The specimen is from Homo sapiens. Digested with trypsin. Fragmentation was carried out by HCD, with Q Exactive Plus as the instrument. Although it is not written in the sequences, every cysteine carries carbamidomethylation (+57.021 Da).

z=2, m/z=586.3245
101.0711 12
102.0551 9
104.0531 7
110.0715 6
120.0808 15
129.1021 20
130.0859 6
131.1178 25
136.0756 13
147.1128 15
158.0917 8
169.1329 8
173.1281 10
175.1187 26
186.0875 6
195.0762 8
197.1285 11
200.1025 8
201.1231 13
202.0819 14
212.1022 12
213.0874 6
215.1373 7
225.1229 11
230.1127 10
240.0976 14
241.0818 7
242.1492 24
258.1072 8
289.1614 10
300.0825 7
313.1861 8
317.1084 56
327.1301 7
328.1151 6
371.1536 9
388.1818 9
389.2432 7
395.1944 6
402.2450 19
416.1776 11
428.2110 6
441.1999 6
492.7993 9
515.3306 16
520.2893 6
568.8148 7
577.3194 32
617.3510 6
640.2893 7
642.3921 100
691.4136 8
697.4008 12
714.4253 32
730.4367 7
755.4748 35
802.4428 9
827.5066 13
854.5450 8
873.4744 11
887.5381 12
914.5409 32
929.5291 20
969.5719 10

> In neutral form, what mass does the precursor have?
1170.634 Da. Working: subtract the proton mass 1.00728 from the m/z, then multiply by 2.

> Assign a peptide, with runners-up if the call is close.
QESLQAILNR (0.99)

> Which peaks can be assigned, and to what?
175.12 → y1
289.16 → y2
402.25 → y3
515.33 → y4
714.43 → y6
827.51 → y7
914.54 → y8
258.11 → b2
158.09 → y1-NH3
697.40 → y6-NH3
240.10 → b2-H2O
241.08 → b2-NH3
327.13 → b3-H2O
328.12 → b3-NH3
441.20 → b4-NH3
640.29 → b6-NH3
101.07 → a1
230.11 → a2
577.32 → precursor-H2O 2+
313.19 → LQA internal
102.06 → imm E

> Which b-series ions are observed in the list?
b2.

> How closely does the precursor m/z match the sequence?
Error in ppm: -1.1 (calculated m/z 586.3251).

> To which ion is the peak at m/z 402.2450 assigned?
The signal at m/z 402.2450 corresponds to y3, namely the last 3 residues (LNR), charge 1+.